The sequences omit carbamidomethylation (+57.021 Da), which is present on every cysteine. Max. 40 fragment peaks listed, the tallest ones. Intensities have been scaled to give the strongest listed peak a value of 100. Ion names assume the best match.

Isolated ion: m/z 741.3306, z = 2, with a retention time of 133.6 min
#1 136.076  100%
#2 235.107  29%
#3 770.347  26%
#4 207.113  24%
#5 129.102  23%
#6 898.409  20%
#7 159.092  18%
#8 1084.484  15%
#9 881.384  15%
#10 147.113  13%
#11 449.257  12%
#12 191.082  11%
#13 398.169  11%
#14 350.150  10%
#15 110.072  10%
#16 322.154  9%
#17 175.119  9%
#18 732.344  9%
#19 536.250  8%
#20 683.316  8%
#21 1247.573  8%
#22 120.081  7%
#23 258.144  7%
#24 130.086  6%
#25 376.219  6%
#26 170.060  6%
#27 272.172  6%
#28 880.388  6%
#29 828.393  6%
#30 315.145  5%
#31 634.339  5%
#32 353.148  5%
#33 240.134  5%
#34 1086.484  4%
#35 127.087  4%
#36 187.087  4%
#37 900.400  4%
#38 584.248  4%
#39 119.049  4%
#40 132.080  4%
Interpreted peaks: F immonium (120.081) | y(1)-H2O (129.102) | y(1)-NH3 (130.086) | Y immonium (136.076) | y(1) (147.113) | W immonium (159.092) | a(2) (207.113) | b(2) (235.107) | y(2)-NH3 (258.144) | internal WQ (315.145) | internal YW-CO (322.154) | internal YW (350.150) | y(3) (376.219) | b(3) (398.169) | y(4) (536.250) | b(4) (584.248) | y(5) (683.316) | y(6) (770.347) | y(7)-H2O (880.388) | y(7)-NH3 (881.384) | y(7) (898.409) | y(8) (1084.484)
Best match: YAYWQSFCTQK [almost certain]
Modified residues: only the fixed ones
Chemical formula: C69H92N16O19S
Monoisotopic mass: 1480.6445 Da
Backbone bonds with an ion: 8 of 10
Measured neutral mass: 1480.647 Da
Order not fixed by the main ion series: Y1-A2, T9-Q10

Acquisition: Origin (species): Homo sapiens. Experimental condition: strain: LoVo. Acquired with HCD fragmentation.